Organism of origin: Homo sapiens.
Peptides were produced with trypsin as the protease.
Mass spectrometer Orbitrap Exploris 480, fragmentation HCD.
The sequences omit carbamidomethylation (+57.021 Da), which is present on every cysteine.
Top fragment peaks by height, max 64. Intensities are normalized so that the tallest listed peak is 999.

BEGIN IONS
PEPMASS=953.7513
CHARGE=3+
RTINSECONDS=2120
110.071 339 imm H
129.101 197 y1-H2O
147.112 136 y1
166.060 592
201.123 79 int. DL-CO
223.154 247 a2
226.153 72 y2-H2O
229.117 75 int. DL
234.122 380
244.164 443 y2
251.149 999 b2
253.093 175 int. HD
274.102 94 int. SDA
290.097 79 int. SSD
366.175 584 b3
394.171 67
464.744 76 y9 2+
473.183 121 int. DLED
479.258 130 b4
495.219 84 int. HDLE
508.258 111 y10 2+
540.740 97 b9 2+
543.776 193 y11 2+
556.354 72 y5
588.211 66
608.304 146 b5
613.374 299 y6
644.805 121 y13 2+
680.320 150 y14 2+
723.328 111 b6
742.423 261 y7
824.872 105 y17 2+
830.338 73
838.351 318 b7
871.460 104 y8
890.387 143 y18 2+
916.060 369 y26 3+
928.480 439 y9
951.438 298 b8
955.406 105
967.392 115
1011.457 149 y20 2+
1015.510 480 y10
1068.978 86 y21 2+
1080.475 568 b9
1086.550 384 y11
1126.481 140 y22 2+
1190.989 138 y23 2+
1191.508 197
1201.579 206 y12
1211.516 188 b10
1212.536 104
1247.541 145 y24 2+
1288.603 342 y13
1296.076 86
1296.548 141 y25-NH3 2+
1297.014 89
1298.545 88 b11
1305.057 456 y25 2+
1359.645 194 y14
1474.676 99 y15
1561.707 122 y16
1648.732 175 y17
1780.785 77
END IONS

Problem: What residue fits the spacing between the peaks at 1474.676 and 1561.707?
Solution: The observed gap, 87.031, agrees with the residue mass of serine (S), 87.032.

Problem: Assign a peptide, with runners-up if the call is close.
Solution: IHDLEDDLEMSSDASDASGEEGGRVPK
Certainty: 0.99